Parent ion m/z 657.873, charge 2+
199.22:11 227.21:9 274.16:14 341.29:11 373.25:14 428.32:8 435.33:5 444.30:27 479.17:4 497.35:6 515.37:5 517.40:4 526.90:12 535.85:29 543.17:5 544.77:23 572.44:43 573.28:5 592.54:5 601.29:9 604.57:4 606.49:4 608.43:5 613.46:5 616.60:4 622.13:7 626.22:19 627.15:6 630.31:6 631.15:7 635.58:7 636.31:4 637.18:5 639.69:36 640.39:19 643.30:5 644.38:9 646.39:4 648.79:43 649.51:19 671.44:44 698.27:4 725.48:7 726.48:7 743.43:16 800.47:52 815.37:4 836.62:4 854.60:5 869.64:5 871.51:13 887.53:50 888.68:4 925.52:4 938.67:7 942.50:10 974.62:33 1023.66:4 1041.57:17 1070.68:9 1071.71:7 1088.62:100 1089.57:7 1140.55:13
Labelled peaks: a2 at 199.22, b2 at 227.21, y2 at 274.16, b3 at 341.29, y3 at 373.25, b4 at 428.32, y4 at 444.30, b5-H2O at 497.35, b5 at 515.37, y10-H2O 2+ at 535.85, y10 2+ at 544.77, y5 at 572.44, y5 isotope at 573.28, y11 2+ at 601.29, b6 at 644.38, prec-H2O 2+ at 648.79, y6 at 671.44, b7-H2O at 725.48, b7-NH3 at 726.48, b7 at 743.43, y7 at 800.47, b8 at 871.51, y8 at 887.53, y8 isotope at 888.68, b9-NH3 at 925.52, b9 at 942.50, y9 at 974.62, b10-H2O at 1023.66, b10 at 1041.57, y10 at 1088.62, y10 isotope at 1089.57, b11 at 1140.55
Best candidate: LINSSEVQAVVR - near certain
Modifications: none | Share of listed intensity explained: 73% | Cleavages seen: 11 of 11 | Neutral mass: 1313.731 Da | Order not fixed by the main ion series: none

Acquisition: Enzyme: trypsin. Instrument used: LTQ Orbitrap Elite. Fragmentation used: CID. Fragments were measured at unit resolution, so match them within 0.5 m/z.